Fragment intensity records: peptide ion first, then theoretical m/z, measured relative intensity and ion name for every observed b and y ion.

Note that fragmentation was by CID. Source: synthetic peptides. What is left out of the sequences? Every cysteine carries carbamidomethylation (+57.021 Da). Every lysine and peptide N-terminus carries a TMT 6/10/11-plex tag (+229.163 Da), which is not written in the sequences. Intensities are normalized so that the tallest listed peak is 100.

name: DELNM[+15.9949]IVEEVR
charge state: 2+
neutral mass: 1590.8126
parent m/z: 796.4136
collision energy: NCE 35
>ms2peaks
274.187(89) y2; 345.197(55) b1; 403.230(29) y3; 446.234(12) y7(2+); 474.240(67) b2
503.255(3) y8(2+); 532.273(26) y4; 559.797(17) y9(2+); 587.324(38) b3; 624.319(19) y10(2+)
631.341(19) y5; 701.367(25) b4; 744.425(24) y6; 848.402(35) b5; 891.460(15) y7
961.486(35) b6; 1005.503(29) y8; 1060.555(34) b7; 1118.587(40) y9; 1189.597(35) b8
1247.630(31) y10; 1318.640(100) b9; 1417.708(30) b10

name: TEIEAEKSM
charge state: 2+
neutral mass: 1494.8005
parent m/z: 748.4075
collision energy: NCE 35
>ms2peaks
331.218(17) b1; 460.260(63) b2; 462.239(2) y6(2+); 573.345(29) b3; 583.302(1) y8(2+)
594.348(56) y3; 630.366(100) b7(2+); 673.882(76) b8(2+); 702.387(74) b4; 723.391(20) y4
773.424(20) b5; 794.428(62) y5; 902.467(53) b6; 923.471(44) y6; 1036.555(52) y7
1165.597(23) y8

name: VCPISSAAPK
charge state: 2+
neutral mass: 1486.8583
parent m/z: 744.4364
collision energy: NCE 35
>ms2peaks
329.239(21) b1; 376.276(18) y1; 473.328(100) y2; 489.269(36) b2; 544.366(18) y3
580.321(4) y9(2+); 586.322(4) b3; 615.403(11) y4; 699.406(19) b4; 702.435(14) y5
786.438(11) b5; 789.467(24) y6; 873.470(9) b6; 902.551(4) y7; 944.507(26) b7
999.604(50) y8; 1015.544(63) b8; 1112.597(5) b9; 1159.634(32) y9